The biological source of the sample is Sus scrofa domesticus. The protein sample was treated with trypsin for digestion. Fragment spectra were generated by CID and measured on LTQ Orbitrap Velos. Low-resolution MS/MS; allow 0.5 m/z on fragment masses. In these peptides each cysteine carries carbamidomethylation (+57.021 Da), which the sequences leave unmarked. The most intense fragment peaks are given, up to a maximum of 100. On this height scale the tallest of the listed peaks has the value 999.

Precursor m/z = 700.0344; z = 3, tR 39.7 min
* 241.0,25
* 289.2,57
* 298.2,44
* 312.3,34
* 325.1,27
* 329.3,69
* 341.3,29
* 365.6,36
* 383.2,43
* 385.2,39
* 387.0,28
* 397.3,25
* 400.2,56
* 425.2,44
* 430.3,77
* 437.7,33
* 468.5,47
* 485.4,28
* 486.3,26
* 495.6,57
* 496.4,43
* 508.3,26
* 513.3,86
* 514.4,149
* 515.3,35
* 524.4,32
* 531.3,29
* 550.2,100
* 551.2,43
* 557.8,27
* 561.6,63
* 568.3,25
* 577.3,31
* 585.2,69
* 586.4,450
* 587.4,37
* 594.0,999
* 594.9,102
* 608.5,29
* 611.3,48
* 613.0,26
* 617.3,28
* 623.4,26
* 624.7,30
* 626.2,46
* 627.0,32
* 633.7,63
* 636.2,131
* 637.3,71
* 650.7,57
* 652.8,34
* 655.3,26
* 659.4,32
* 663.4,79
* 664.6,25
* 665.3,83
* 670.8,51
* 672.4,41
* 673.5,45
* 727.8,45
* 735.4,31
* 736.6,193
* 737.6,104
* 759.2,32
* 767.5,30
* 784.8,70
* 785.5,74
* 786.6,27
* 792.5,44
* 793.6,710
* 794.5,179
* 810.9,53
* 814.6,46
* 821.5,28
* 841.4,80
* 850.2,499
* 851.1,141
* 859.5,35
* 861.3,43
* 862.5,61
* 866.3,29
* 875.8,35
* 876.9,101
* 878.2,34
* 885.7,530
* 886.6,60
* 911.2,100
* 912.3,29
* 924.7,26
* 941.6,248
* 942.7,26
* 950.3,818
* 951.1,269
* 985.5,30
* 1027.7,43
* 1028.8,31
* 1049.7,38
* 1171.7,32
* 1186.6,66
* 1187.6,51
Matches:
#1 AQEAINNSVGSPASIKLENR (0.99)
PTMs: none; Formula: C87H148N28O32; Error: -0.0 ppm; Cleavages seen: 12 of 19; Measured neutral mass: 2097.081 Da
Matched peaks:
- y2, 289.2
- y4, 531.3
- y5, 659.4
- y7, 859.5
- y9, 1027.7
- y11, 1171.7
- y11++, 586.4
- y12++, 636.2
- y14++, 736.6
- y15++, 793.6
- y16++, 850.2
- y17++, 885.7
- y18++, 950.3
- b3, 329.3
- b5, 513.3
- y9++ or y4-NH3, 514.4
- y17-H2O++ or y17-NH3++, 876.9
- y9 iso1, 1028.8